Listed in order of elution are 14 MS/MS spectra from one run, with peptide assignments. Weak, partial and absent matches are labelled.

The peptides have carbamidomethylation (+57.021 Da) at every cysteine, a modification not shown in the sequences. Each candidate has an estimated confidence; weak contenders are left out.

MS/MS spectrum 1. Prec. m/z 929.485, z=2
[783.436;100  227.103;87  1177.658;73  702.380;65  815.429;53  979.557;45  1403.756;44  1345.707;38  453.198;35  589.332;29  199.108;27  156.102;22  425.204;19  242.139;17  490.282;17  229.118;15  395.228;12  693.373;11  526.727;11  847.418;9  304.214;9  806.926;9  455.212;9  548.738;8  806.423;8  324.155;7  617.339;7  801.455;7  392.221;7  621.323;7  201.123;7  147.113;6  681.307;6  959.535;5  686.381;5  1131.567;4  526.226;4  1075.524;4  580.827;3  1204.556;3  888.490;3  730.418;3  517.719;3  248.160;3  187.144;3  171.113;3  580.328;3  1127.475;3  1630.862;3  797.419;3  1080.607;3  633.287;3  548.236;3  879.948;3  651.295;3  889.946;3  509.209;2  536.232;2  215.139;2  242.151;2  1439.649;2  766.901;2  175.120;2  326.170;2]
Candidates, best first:
1. VEPEPEPTPVPPAAQATK - 99%
Modified residues: none | Formula: C83H132N20O28 | Calculated mass: 1856.9520 Da | Protein match: DNA ligase (lig, P73196) | Residues the ladder does not order: P5-E6, P9-V10, A13-A16
Annotated peaks: y1 at 147.11, y2 at 248.16, y6 at 589.33, y7 at 686.38, y8 at 783.44, y10 at 979.56, y10^2 at 490.28, y11 at 1080.61, y12 at 1177.66, y14 at 1403.76, y14^2 at 702.38, y15^2 at 766.90, y16^2 at 815.43, y17^2 at 879.95, b2 at 229.12, b3 at 326.17, b4 at 455.21, b6 at 681.31, b10 at 1075.52, y12-H2O^2 at 580.33, y14-H2O^2 at 693.37, y16-H2O^2 at 806.42, a2 at 201.12, int(PT-CO) at 171.11, int(PT) at 199.11, int(EP) at 227.10, int(PEP) at 324.16, int(PTPV) at 395.23, int(PEPT) at 425.20, int(EPEP) at 453.20, int(PEPTPV) at 621.32, int(PEPEPT) at 651.30, y12-H2O^2 13C at 580.83, y16-H2O^2 13C at 806.93

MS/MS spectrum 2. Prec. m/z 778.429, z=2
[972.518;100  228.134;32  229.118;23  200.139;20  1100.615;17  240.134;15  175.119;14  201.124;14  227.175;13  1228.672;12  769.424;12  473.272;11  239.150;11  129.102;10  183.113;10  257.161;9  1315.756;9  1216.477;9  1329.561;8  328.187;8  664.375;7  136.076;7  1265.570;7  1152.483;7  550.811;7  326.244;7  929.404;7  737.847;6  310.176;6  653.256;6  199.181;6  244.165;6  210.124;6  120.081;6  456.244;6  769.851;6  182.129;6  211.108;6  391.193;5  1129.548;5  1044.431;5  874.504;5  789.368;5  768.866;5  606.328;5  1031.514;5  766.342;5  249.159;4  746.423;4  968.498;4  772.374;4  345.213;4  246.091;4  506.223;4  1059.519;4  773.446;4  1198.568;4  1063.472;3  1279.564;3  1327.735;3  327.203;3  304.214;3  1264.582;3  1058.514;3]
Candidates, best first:
1. EVVQKPEVIMLDR - 99%
Modified residues: none | Formula: C68H118N18O21S | Calculated mass: 1554.8440 Da | Protein match: Translation initiation factor IF-2 (infB, P72689) | Residues the ladder does not order: E1-V2, P6-E7, V8-D12
Annotated peaks: y1 at 175.12, y6 at 746.42, y8 at 972.52, y9 at 1100.62, y9^2 at 550.81, y10 at 1228.67, y11 at 1327.74, y11^2 at 664.38, b2 at 229.12, b3 at 328.19, b4 at 456.24, y10-NH3^2 at 606.33, b2-H2O at 211.11, b3-H2O at 310.18, a2 at 201.12, p-H2O^2 at 769.42, int(VQ-CO) at 200.14, int(VQ) at 228.13, int(QK) at 257.16, int(VVQ) at 327.20

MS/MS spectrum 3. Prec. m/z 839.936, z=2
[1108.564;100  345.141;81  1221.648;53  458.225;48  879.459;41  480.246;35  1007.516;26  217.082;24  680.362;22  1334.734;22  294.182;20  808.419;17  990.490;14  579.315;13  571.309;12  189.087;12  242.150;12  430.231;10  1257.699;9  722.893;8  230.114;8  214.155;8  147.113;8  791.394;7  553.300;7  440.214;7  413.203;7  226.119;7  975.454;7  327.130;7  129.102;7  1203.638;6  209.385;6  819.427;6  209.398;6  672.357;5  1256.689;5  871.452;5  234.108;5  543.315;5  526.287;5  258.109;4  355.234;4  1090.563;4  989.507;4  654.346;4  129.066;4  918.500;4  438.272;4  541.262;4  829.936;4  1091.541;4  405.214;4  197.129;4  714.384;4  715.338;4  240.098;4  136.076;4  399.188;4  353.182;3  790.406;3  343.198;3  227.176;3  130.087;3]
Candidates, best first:
1. SEQLLTQAQTVGEFK - 99%
Modified residues: none | Formula: C73H119N19O26 | Calculated mass: 1677.8574 Da | Protein match: Alanine--tRNA ligase (alaS, P74423) | Residues the ladder does not order: S1-E2, G12-E13
Annotated peaks: y1 at 147.11, y2 at 294.18, y4 at 480.25, y5 at 579.32, y6 at 680.36, y7 at 808.42, y8 at 879.46, y9 at 1007.52, y10 at 1108.56, y11 at 1221.65, y12 at 1334.73, b2 at 217.08, b3 at 345.14, b4 at 458.23, b5 at 571.31, b6 at 672.36, b8 at 871.45, y1-H2O at 129.10, y1-NH3 at 130.09, y3-H2O at 405.21, y7-H2O at 790.41, y7-NH3 at 791.39, y9-H2O at 989.51, y9-NH3 at 990.49, y10-H2O at 1090.56, y10-NH3 at 1091.54, y11-H2O at 1203.64, y13-H2O^2 at 722.89, b3-H2O at 327.13, b4-H2O at 440.21, b5-H2O at 553.30, b6-H2O at 654.35, a2 at 189.09, a4 at 430.23, a5 at 543.32, int(QL-CO) at 214.16, int(LL) at 227.18, int(TQ) at 230.11, int(EQ-H2O) at 240.10, int(QL) at 242.15, int(EQ) at 258.11, int(LTQ) at 343.20, int(QLL) at 355.23

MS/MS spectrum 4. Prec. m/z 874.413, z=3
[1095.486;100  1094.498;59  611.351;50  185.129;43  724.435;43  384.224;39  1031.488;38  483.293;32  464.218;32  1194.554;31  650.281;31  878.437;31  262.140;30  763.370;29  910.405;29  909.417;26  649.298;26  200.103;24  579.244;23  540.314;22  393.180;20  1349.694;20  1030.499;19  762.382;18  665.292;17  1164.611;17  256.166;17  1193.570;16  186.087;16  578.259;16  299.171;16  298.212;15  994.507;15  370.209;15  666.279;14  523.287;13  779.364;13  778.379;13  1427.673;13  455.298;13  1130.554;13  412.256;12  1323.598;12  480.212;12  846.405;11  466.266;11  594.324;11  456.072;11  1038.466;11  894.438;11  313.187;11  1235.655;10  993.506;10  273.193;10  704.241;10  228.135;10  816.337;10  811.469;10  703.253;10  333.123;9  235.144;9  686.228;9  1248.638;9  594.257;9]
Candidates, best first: unknown

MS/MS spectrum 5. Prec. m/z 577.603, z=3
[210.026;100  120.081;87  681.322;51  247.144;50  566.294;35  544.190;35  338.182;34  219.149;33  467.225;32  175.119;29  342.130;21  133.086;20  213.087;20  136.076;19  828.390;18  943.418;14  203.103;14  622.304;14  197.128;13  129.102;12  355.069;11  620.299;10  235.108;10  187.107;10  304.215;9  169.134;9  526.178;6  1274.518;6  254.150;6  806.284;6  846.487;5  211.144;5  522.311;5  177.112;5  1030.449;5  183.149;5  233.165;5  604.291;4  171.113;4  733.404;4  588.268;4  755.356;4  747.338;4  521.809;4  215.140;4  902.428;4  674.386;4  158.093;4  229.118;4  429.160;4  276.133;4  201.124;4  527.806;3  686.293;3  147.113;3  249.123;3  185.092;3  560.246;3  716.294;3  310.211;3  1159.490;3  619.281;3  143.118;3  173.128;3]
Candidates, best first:
1. VFIPDESDFDVEYR - 99%
Modified residues: none | Formula: C79H111N17O27 | Calculated mass: 1729.7835 Da | Protein match: Ssr2554 protein (ssr2554, P73961) | Residues the ladder does not order: V1-F2
Annotated peaks: y1 at 175.12, y2 at 338.18, y3 at 467.23, y4 at 566.29, y5 at 681.32, y6 at 828.39, y7 at 943.42, y8 at 1030.45, y9 at 1159.49, y10 at 1274.52, y11^2 at 686.29, b2 at 247.14, y1-NH3 at 158.09, a2 at 219.15, int(IP-CO) at 183.15, int(PD-CO) at 185.09, int(VE-CO) at 201.12, int(IP) at 211.14, int(PD) at 213.09, int(VE) at 229.12, int(PDE) at 342.13, int(PDES) at 429.16, int(PDESD) at 544.19, Imm-F at 120.08, Imm-Y at 136.08

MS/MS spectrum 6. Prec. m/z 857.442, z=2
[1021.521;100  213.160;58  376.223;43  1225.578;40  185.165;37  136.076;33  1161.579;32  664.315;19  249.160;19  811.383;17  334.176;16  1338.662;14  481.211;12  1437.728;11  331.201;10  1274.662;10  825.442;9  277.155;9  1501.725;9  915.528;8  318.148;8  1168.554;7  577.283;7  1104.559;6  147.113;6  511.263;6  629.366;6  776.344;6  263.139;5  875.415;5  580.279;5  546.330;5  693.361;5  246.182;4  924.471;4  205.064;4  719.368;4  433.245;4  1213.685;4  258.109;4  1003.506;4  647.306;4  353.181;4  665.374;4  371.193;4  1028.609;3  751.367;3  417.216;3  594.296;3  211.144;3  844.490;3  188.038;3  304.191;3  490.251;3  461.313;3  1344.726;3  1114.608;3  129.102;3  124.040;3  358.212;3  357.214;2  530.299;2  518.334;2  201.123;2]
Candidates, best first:
1. IVYLGM[Oxidation]PLFSSDEVK - 99%
Modified residues: oxidation on M6 | Formula: C79H124N16O24S | Calculated mass: 1712.8695 Da | Protein match: Putative ATP-dependent Clp protease proteolytic subunit-like (clpR, P74466) | Residues the ladder does not order: I1-V2, D12-E13
Annotated peaks: y1 at 147.11, y2 at 246.18, y4 at 490.25, y5 at 577.28, y6 at 664.32, y7 at 811.38, y8 at 924.47, y9 at 1021.52, y9^2 at 511.26, y10 at 1168.55, y11 at 1225.58, y12 at 1338.66, y13 at 1501.73, y13^2 at 751.37, b2 at 213.16, b3 at 376.22, b5 at 546.33, b6 at 693.36, y1-H2O at 129.10, y3-H2O at 357.21, y9-H2O at 1003.51, y10-CH4SO at 1104.56, y11-CH4SO at 1161.58, y12-CH4SO at 1274.66, y13-CH4SO at 1437.73, y13-CH4SO^2 at 719.37, b3-H2O at 358.21, b6-CH4SO at 629.37, a2 at 185.17, a5 at 518.33, a6 at 665.37, p-CH4SO^2 at 825.44, int(GM[Oxidation]) at 205.06, int(PL) at 211.14, int(YL-CO) at 249.16, int(VY) at 263.14, int(YL) at 277.16, int(LGM[Oxidation]) at 318.15, int(YLG) at 334.18, int(VYLG) at 433.25, int(YLGM[Oxidation]) at 481.21, int(PLFSSD) at 647.31, Imm-Y at 136.08
Apparently also in the isolation window: EQLMGQIAGGINALATK (2+), giving b2 at 258.11, b3 at 371.19, y9 at 844.49, y10 at 915.53, y11 at 1028.61, y13 at 1213.69, y14 at 1344.73

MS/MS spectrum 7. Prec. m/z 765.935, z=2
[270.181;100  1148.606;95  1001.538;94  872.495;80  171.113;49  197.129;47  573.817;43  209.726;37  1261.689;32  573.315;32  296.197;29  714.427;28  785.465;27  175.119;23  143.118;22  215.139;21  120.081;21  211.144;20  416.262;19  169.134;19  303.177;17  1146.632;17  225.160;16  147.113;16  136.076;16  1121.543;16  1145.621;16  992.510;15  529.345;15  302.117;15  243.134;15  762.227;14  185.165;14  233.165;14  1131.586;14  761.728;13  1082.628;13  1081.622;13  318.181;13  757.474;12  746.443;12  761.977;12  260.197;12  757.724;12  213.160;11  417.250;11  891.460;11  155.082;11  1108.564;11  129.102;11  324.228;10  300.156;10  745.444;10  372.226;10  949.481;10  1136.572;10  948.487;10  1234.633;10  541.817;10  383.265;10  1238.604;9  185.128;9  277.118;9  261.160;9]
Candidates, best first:
1. GIVLFESANALIQR - 99%
Modified residues: none | Formula: C69H115N19O20 | Calculated mass: 1529.8566 Da | Protein match: Slr0731 protein (slr0731, P72675) | Residues the ladder does not order: G1-I2, N9-A10
Annotated peaks: y1 at 175.12, y2 at 303.18, y3 at 416.26, y4 at 529.35, y6 at 714.43, y7 at 785.47, y8 at 872.50, y9 at 1001.54, y10 at 1148.61, y11 at 1261.69, b2 at 171.11, b3 at 270.18, b4 at 383.27, y10-NH3 at 1131.59, a2 at 143.12, int(AL) at 185.13, int(IV-CO) at 185.17, int(IV) at 213.16, int(LF-CO) at 233.17, int(LF) at 261.16, int(FE) at 277.12, Imm-F at 120.08

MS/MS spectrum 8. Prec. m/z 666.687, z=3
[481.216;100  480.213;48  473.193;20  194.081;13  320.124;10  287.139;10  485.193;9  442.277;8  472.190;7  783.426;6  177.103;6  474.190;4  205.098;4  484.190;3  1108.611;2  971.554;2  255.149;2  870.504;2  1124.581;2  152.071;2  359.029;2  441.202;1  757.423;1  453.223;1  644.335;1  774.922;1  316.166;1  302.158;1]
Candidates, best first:
1. GFDLPAFAAHTLLSDPLGR - 99%
Modified residues: none | Formula: C92H140N24O26 | Calculated mass: 1997.0371 Da | Protein match: Slr1189 protein (slr1189, P74718) | Residues the ladder does not order: G1-F2, P5-A9, S14-D15, P16-R19
Annotated peaks: y4 at 442.28, y6 at 644.34, y7 at 757.42, y8 at 870.50, y9 at 971.55, y10 at 1108.61, y15^2 at 783.43, b2 at 205.10, b3 at 320.12, a2 at 177.10

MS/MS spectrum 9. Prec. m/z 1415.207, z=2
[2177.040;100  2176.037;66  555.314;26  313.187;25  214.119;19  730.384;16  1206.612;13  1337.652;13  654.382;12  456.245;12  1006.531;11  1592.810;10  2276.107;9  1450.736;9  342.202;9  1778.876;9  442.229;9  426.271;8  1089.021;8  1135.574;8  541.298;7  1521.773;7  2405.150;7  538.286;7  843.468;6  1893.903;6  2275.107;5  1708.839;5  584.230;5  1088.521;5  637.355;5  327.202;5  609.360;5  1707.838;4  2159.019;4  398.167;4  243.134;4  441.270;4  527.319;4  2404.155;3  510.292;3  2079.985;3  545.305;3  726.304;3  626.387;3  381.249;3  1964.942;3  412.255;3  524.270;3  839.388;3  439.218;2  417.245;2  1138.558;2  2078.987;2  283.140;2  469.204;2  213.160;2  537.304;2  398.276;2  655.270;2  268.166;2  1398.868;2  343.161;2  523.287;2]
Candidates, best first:
1. VNVIEVPNADADAALMAEYIGQQLER - 99%
Modified residues: none | Formula: C122H197N33O42S | Calculated mass: 2828.4015 Da | Protein match: Small ribosomal subunit protein uS3 (rpsC, P73314) | Residues the ladder does not order: V1-N2, G21-Q22, L24-R26
Annotated peaks: y3 at 417.25, y4 at 545.31, y6 at 730.38, y7 at 843.47, y8 at 1006.53, y9 at 1135.57, y10 at 1206.61, y11 at 1337.65, y12 at 1450.74, y13 at 1521.77, y14 at 1592.81, y15 at 1707.84, y16 at 1778.88, y17 at 1893.90, y18 at 1964.94, y19 at 2078.99, y20 at 2176.04, y20^2 at 1088.52, y21 at 2275.11, y22 at 2404.16, b2 at 214.12, b3 at 313.19, b4 at 426.27, b5 at 555.31, b6 at 654.38, y20-NH3 at 2159.02, b5-H2O at 537.30, b5-NH3 at 538.29, b6-NH3 at 637.36, a4 at 398.28, a5 at 527.32, a6 at 626.39, int(VI) at 213.16, int(IE) at 243.13, int(PNA) at 283.14, int(NVI) at 327.20, int(VIE) at 342.20, int(PNAD) at 398.17, int(VIEV) at 441.27, int(NVIE) at 456.25, int(PNADA) at 469.20, int(PNADAD) at 584.23, y20^2 13C at 1089.02, y15 13C at 1708.84, y19 13C at 2079.99, y20 13C at 2177.04, y21 13C at 2276.11, y22 13C at 2405.15

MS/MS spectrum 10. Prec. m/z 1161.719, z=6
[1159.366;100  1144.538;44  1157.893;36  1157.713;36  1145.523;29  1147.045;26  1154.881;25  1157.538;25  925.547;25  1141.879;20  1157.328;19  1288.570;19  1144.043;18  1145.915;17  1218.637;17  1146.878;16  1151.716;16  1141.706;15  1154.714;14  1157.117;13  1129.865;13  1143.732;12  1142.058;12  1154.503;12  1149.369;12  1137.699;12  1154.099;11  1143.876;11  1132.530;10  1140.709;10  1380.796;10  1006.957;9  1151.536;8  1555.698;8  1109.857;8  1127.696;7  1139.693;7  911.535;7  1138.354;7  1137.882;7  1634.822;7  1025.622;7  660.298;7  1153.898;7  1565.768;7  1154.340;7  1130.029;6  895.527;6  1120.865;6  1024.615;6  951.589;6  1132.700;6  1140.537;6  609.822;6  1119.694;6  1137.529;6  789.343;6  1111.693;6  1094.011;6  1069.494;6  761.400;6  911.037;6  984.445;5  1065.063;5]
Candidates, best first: no peptide assigned

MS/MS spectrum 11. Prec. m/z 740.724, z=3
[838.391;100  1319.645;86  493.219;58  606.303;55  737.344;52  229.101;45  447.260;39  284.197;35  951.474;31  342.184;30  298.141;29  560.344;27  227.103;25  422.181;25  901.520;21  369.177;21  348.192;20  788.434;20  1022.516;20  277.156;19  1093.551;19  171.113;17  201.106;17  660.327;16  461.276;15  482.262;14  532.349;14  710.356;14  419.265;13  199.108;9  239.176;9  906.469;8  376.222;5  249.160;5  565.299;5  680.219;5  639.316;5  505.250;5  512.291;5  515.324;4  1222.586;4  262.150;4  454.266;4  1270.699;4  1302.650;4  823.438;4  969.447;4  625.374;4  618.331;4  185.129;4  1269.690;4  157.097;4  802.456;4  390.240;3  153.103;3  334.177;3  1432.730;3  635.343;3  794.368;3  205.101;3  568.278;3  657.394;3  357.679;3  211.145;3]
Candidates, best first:
1. VAIYLPMIPEAAITMLACSR - 99%
Modified residues: only the fixed ones | Formula: C99H166N24O27S3 | Calculated mass: 2219.1516 Da | Protein match: Acetyl-coenzyme A synthetase (acsA, Q55404) | Residues the ladder does not order: V1-A2, S19-R20
Annotated peaks: y2 at 262.15, y3 at 422.18, y4 at 493.22, y5 at 606.30, y6 at 737.34, y6^2 at 369.18, y7 at 838.39, y8 at 951.47, y9 at 1022.52, y10 at 1093.55, y11 at 1222.59, y12 at 1319.65, y12^2 at 660.33, y13 at 1432.73, b2 at 171.11, b3 at 284.20, b4 at 447.26, b5 at 560.34, b6 at 657.39, b7 at 788.43, b8 at 901.52, b12 at 1269.69, b2-H2O at 153.10, a4 at 419.27, a5 at 532.35, int(AI) at 185.13, int(PE-CO) at 199.11, int(PM-CO) at 201.11, int(LP) at 211.15, int(PE) at 227.10, int(PM) at 229.10, int(IY-CO) at 249.16, int(IY) at 277.16, int(PEA) at 298.14, int(LPM) at 342.18, int(AIY) at 348.19, int(IYL) at 390.24, int(AIYL) at 461.28, int(PEAAI) at 482.26, int(YLPM) at 505.25, int(PMIPE) at 568.28, int(PMIPEA) at 639.32, b12 13C at 1270.70

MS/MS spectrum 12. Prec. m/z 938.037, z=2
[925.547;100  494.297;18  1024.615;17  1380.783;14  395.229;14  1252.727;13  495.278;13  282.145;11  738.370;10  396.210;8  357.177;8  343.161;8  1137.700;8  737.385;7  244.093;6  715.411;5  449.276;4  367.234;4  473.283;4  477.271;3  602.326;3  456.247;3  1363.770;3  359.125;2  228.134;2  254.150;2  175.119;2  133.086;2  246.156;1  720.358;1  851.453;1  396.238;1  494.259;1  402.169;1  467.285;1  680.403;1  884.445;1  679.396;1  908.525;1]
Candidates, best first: unassigned

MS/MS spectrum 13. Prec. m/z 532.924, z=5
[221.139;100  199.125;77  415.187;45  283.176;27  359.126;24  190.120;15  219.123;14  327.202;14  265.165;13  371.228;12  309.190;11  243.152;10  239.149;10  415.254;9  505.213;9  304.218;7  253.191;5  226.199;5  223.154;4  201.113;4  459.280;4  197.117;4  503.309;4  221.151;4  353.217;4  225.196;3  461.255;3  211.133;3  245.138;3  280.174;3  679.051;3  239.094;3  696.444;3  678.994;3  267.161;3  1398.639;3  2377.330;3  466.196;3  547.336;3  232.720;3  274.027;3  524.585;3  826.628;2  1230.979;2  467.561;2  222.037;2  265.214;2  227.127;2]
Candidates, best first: not identified

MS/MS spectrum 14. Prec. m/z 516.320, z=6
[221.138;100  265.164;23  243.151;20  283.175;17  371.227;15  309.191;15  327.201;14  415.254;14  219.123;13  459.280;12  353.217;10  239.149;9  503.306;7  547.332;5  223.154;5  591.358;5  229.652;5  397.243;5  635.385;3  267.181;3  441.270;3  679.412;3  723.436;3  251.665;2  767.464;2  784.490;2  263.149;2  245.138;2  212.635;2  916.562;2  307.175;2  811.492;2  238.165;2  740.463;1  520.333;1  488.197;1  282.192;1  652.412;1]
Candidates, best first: unknown

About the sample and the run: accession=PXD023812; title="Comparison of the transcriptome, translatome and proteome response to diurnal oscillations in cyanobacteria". The sample originates from Synechocystis sp. PCC 6803 substr. GT-I. The sample: strain: PCC 6803 substrain GT-I; material: cells; medium: BG-11; setting: turbidostat photobioreactor, artificial day-night light regime, 7% CO2. Proteins were digested with trypsin. Setup: Q Exactive HF, HCD.